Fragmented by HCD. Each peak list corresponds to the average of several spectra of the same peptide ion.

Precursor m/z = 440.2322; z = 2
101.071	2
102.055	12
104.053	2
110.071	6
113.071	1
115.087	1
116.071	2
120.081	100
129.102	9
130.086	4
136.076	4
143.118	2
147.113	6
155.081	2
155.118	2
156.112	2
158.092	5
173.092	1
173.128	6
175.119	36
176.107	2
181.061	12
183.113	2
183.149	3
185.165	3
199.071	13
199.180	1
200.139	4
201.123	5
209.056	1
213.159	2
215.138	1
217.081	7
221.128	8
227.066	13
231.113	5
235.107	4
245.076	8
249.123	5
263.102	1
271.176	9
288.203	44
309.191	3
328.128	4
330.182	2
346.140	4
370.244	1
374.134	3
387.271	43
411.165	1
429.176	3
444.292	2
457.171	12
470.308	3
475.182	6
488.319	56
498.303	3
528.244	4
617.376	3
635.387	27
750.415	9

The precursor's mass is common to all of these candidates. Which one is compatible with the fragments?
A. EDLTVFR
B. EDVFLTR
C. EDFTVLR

Choice C, EDFTVLR. A count of matched b and y ions gives 4 for A, 4 for B and 7 for C.

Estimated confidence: confident
Labelled peaks:
a1 102.055
imm F 120.081
y1-NH3 158.092
internal-TV-CO 173.128
y1 175.119
internal-TV-H2O 183.113
internal-VL-CO 185.165
internal-TV 201.123
internal-VL 213.159
a2 217.081
internal-FT-CO 221.128
b2-H2O 227.066
internal-FT-H2O 231.113
internal-DF-CO 235.107
b2 245.076
internal-FT 249.123
internal-DF 263.102
y2-NH3 271.176
y2 288.203
y5-H2O^2 309.191
y3-NH3 370.244
b3-H2O 374.134
y3 387.271
y4-H2O 470.308
b4-H2O 475.182
y4 488.319
y5-H2O 617.376
y5 635.387
y6 750.415